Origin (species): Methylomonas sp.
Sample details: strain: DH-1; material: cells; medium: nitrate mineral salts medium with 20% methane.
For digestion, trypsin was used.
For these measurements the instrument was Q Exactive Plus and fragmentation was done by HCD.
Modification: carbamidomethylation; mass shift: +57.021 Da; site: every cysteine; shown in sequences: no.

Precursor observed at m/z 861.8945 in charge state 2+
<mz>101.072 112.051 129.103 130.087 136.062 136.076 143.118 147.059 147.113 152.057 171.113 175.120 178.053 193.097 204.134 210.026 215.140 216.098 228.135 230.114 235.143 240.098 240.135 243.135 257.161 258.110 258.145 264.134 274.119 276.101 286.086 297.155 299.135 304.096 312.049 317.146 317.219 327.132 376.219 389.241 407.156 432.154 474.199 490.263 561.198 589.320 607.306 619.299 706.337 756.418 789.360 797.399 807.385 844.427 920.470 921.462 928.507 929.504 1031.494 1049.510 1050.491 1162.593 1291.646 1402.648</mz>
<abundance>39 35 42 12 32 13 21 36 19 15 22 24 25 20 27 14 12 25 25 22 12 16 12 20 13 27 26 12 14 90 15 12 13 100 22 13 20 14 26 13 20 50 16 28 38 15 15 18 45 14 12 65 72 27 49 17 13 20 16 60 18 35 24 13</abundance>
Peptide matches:
* [Carbamyl]-MEQELELTSENTQK - fairly high, 85%
* other - very low, 15%
PTMs: carbamylation on the N-terminus
Chemical formula: C69H115N19O30S
Monoisotopic mass: 1721.7778 Da
Precursor error: -1.9 ppm
Intensity explained: 58%
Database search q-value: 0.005
Protein match: TetR family transcriptional regulator (A1356_05645, A0A177N391)
Protein positions: 1-14
Measured neutral mass: 1721.774 Da
Residues the ladder does not order: M1-E2, T12-Q13
Identified fragments:
b2	304.10
a2	276.10
y7	807.39
y9	1049.51
b3	432.15
y8	920.47
y6	706.34
y1-H2O	129.10
imm Q	101.07
b4	561.20
a1	147.06
y10	1162.59
y4	490.26
int. EQ	258.11
y2-NH3	258.15
y3	376.22
int. NT	216.10
y11	1291.65
int. TQ	230.11
int. EL	243.14
y1	147.11
y5	619.30
y9-H2O	1031.49
int. EQ-H2O	240.10
b2-H2O	286.09
y2-H2O	257.16
y1-NH3	130.09
int. LT	215.14